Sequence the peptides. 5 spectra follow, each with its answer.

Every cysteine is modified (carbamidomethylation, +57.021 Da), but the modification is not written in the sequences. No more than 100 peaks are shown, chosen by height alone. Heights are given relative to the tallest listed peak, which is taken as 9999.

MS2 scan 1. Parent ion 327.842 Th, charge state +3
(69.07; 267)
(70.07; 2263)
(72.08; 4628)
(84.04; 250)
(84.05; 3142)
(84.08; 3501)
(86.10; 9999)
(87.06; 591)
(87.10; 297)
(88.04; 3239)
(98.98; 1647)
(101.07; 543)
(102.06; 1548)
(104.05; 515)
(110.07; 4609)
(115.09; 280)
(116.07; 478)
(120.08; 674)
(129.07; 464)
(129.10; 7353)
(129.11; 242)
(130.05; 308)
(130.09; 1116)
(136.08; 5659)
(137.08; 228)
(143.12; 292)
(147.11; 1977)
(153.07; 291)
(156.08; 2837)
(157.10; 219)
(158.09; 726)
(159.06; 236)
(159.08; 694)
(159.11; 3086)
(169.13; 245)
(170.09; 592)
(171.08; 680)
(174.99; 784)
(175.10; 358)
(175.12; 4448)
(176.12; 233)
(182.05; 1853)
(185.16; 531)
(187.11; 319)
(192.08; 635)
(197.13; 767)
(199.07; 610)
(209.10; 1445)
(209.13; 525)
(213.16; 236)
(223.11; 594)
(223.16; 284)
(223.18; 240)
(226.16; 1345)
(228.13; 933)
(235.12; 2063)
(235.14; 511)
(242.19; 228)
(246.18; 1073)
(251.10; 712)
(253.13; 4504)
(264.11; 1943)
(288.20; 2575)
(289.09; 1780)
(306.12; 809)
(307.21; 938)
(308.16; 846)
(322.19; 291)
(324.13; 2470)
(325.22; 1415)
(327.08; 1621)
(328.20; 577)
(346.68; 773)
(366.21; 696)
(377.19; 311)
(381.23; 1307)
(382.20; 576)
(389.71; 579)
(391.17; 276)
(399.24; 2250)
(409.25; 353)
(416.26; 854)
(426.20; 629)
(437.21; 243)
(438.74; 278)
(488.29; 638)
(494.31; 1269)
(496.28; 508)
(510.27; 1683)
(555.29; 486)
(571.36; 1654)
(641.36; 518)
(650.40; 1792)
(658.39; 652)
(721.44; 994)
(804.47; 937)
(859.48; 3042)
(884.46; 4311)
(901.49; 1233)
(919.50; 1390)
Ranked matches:
  DAHIEQLR, probability 98%
Backbone bonds with an ion: 5 of 7
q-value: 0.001
Fragment assignments:
* 84.05 = E-H2O immonium
* 86.10 = L/I immonium
* 87.10 = L/I immonium iso1
* 88.04 = a1+
* 101.07 = Q immonium
* 102.06 = E immonium
* 110.07 = H immonium
* 129.11 = R immonium
* 158.09 = y1-NH3+
* 159.08 = a2+
* 175.12 = y1+
* 176.12 = y1+ iso1
* 288.20 = y2+
* 306.12 = b3-H2O+
* 322.19 = internal AHI
* 324.13 = b3+
* 389.71 = y6-NH3++
* 399.24 = y3-NH3+
* 416.26 = y3+
* 437.21 = b4+
* 641.36 = y5-NH3+
* 658.39 = y5+

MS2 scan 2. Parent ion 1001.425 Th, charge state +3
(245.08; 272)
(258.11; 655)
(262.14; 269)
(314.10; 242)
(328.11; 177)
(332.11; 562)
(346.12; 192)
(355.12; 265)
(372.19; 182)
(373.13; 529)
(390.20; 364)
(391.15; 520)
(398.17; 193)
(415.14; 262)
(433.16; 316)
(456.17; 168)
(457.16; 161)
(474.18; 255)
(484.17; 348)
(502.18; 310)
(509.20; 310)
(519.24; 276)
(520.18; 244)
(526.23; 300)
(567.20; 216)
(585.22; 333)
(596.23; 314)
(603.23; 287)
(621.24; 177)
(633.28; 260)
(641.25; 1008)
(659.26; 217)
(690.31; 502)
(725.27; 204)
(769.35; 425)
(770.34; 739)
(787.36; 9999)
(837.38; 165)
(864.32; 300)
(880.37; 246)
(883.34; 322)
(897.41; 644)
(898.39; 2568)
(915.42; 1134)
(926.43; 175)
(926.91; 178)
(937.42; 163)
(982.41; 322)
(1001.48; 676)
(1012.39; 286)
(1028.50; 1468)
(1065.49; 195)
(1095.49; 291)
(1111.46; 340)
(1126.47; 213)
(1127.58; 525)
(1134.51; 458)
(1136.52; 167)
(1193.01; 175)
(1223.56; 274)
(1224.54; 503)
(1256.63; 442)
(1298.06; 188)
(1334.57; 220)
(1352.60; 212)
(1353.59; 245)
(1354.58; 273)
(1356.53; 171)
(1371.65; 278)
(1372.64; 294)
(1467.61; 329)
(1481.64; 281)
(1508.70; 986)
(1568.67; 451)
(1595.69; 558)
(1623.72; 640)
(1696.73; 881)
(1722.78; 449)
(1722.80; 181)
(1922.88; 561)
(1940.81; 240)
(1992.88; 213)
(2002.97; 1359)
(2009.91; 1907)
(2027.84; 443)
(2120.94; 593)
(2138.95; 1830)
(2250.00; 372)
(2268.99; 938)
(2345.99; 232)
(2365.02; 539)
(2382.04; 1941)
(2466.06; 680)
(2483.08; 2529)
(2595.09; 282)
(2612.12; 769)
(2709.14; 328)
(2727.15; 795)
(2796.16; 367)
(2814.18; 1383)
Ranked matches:
  STSDETNEESAEVDHDEVIQPGNEQDK, probability 99%
Backbone bonds with an ion: 24 of 26
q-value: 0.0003
Fragment assignments:
* 245.08 = internal DE
* 258.11 = b3-H2O+
* 262.14 = y2+
* 314.10 = internal SDE-H2O
* 328.11 = internal DET-H2O
* 332.11 = internal SDE
* 346.12 = internal DET
* 372.19 = y3-H2O+
* 373.13 = b4-H2O+
* 390.20 = y3+
* 391.15 = b4+
* 398.17 = internal PGNE
* 433.16 = internal TSDE
* 474.18 = internal ETNE
* 502.18 = b5-H2O+
* 519.24 = y4+
* 603.23 = b6-H2O+
* 621.24 = b6+
* 633.28 = y5+
* 641.25 = internal PGNEQD
* 690.31 = y6+
* 769.35 = y7-H2O+
* 770.34 = y7-NH3+
* 787.36 = y7+
* 864.32 = b8+
* 897.41 = y8-H2O+
* 898.39 = y8-NH3+
* 915.42 = y8+
* 926.43 = y16++
* 1028.50 = y9+
* 1127.58 = y10+
* 1134.51 = y20++
* 1256.63 = y11+
* 1371.65 = y12+
* 1508.70 = y13+
* 1623.72 = y14+
* 1722.80 = y15+
* 1922.88 = y17+
* 1992.88 = y18-NH3+
* 2009.91 = y18+
* 2120.94 = y19-H2O+
* 2138.95 = y19+
* 2250.00 = y20-H2O+
* 2365.02 = y21-NH3+
* 2382.04 = y21+
* 2483.08 = y22+
* 2595.09 = b24-H2O+
* 2612.12 = y23+
* 2709.14 = y24-H2O+
* 2727.15 = y24+
* 2796.16 = y25-H2O+
* 2814.18 = y25+

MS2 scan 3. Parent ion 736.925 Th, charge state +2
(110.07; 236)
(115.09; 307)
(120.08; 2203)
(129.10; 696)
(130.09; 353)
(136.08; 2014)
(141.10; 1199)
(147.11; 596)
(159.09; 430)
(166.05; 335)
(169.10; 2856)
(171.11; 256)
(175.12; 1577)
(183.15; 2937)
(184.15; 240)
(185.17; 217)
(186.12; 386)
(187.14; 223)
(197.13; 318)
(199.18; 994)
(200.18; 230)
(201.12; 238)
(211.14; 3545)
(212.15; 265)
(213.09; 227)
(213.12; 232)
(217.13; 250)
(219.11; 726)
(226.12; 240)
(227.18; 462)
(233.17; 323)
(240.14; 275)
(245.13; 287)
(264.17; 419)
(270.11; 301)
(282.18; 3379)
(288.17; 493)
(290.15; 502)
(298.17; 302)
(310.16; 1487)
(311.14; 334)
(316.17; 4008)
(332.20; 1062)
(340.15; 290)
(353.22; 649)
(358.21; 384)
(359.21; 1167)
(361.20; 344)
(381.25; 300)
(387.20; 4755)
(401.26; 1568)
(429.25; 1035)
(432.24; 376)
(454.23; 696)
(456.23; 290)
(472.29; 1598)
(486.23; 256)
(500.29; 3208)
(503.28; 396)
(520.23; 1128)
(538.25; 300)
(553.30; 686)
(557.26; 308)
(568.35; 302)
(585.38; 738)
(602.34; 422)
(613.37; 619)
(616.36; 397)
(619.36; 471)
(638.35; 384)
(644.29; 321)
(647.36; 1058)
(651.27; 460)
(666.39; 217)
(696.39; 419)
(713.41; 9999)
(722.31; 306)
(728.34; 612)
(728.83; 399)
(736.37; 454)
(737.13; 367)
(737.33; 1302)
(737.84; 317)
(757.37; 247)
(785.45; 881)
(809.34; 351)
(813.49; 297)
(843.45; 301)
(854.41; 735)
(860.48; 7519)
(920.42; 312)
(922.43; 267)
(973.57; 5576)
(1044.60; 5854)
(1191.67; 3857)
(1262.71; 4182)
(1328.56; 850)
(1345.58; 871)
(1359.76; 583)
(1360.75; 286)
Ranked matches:
  LPAFALFPLAAWR, probability 99%
Backbone bonds with an ion: 12 of 12
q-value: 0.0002
Fragment assignments:
* 120.08 = F immonium
* 141.10 = internal PA-CO
* 159.09 = W immonium
* 169.10 = internal PA
* 175.12 = y1+
* 183.15 = a2+
* 184.15 = a2+ iso1
* 211.14 = b2+
* 212.15 = b2+ iso1
* 217.13 = internal FP-CO
* 219.11 = internal AF
* 245.13 = internal FP
* 264.17 = b3-H2O+
* 282.18 = b3+
* 290.15 = internal AFA
* 316.17 = internal PAF
* 332.20 = internal FAL
* 353.22 = internal PLAA
* 358.21 = internal LFP
* 361.20 = y2+
* 387.20 = internal PAFA
* 401.26 = a4+
* 429.25 = b4+
* 432.24 = y3+
* 472.29 = a5+
* 500.29 = b5+
* 503.28 = y4+
* 585.38 = a6+
* 613.37 = b6+
* 616.36 = y5+
* 647.36 = internal PAFALF
* 696.39 = y6-NH3+
* 713.41 = y6+
* 843.45 = y7-NH3+
* 860.48 = y7+
* 973.57 = y8+
* 1044.60 = y9+
* 1191.67 = y10+
* 1262.71 = y11+
* 1359.76 = y12+

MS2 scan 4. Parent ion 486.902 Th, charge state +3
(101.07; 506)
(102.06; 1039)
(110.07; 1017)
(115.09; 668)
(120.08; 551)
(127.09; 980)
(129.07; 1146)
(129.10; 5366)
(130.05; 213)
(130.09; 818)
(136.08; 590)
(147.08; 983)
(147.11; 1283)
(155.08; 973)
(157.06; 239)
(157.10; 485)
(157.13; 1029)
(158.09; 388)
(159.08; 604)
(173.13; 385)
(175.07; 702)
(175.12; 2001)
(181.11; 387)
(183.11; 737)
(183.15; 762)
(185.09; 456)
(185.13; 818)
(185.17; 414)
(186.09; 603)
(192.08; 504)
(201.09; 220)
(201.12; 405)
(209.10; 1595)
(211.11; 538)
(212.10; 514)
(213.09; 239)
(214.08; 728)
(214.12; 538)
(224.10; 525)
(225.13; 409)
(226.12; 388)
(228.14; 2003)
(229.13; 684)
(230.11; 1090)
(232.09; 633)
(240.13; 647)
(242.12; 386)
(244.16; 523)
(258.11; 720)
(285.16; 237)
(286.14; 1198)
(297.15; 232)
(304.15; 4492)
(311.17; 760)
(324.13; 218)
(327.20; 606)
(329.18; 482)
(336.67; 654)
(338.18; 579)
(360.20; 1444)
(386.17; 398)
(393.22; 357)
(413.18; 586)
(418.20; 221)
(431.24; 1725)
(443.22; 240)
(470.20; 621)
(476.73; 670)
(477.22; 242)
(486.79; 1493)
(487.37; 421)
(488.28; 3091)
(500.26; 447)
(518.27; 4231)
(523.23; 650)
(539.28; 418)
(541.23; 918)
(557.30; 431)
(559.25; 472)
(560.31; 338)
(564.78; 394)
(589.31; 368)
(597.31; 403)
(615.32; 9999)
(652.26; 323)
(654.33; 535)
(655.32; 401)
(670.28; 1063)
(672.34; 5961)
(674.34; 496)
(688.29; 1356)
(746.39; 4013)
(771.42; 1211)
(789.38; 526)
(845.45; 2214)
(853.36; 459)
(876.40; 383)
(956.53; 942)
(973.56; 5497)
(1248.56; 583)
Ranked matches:
  SSGAGAGAEVGPSAANR, probability 99%
Backbone bonds with an ion: 10 of 16
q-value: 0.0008
Fragment assignments:
* 102.06 = E immonium
* 147.08 = a2+
* 157.06 = b2-H2O+
* 158.09 = y1-NH3+
* 175.07 = b2+
* 175.12 = y1+
* 186.09 = internal GAG
* 212.10 = internal SAA-H2O
* 214.08 = b3-H2O+
* 224.10 = internal GPS-H2O
* 230.11 = internal SAA
* 232.09 = b3+
* 242.12 = internal GPS
* 258.11 = internal GAE
* 286.14 = internal EVG
* 336.67 = y7++
* 360.20 = y3+
* 413.18 = b6-H2O+
* 431.24 = y4+
* 470.20 = b7-H2O+
* 500.26 = y5-H2O+
* 518.27 = y5+
* 541.23 = b8-H2O+
* 559.25 = b8+
* 597.31 = y6-H2O+
* 615.32 = y6+
* 654.33 = y7-H2O+
* 655.32 = y7-NH3+
* 670.28 = b9-H2O+
* 672.34 = y7+
* 688.29 = b9+
* 771.42 = y8+

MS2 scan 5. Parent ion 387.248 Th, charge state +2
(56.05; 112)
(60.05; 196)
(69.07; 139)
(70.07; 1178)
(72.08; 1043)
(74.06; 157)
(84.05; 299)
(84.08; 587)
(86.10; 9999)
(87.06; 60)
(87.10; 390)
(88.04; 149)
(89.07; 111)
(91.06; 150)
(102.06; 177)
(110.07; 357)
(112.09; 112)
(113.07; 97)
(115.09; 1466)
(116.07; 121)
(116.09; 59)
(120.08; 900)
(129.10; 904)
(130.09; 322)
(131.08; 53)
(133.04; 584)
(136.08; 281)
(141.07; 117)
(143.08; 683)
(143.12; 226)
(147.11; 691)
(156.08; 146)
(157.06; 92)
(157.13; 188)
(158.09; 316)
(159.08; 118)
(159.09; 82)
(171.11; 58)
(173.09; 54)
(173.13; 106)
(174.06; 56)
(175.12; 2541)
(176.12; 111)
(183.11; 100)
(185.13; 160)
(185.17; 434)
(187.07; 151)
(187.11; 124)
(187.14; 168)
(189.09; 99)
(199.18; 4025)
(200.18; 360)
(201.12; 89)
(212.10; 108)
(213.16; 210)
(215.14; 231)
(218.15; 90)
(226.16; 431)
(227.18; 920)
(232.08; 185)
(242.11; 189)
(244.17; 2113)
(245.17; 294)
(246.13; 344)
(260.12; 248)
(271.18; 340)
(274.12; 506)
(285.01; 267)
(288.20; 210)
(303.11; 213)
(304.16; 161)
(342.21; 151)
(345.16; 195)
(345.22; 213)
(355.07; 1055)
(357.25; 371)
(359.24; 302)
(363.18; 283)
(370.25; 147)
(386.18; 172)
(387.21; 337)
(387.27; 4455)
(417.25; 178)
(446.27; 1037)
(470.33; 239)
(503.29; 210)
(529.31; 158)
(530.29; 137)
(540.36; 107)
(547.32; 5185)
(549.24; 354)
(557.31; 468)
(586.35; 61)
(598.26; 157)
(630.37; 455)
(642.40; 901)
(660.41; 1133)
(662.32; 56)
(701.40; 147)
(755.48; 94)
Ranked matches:
  ILTSAIR, probability 99%
Backbone bonds with an ion: 6 of 6
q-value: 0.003
Fragment assignments:
* 60.05 = S immonium
* 74.06 = T immonium
* 86.10 = L/I immonium
* 87.10 = L/I immonium iso1
* 112.09 = R-NH3 immonium
* 131.08 = internal SA-CO
* 141.07 = internal SA-H2O
* 157.13 = internal AI-CO
* 158.09 = y1-NH3+
* 159.08 = internal SA
* 175.12 = y1+
* 176.12 = y1+ iso1
* 185.13 = internal AI
* 187.14 = internal LT-CO
* 189.09 = internal TS
* 199.18 = a2+
* 200.18 = a2+ iso1
* 215.14 = internal LT
* 227.18 = b2+
* 242.11 = internal TSA-H2O
* 260.12 = internal TSA
* 271.18 = y2-NH3+
* 288.20 = y2+
* 342.21 = y3-NH3+
* 359.24 = y3+
* 446.27 = y4+
* 529.31 = y5-H2O+
* 530.29 = y5-NH3+
* 547.32 = y5+
* 642.40 = y6-H2O+
* 660.41 = y6+

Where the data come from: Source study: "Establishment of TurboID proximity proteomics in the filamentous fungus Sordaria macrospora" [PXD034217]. Organism: Sordaria macrospora. Proteins were digested with trypsin. The measurements were made on Q Exactive HF. Note that fragments of known charge are reported as if singly charged.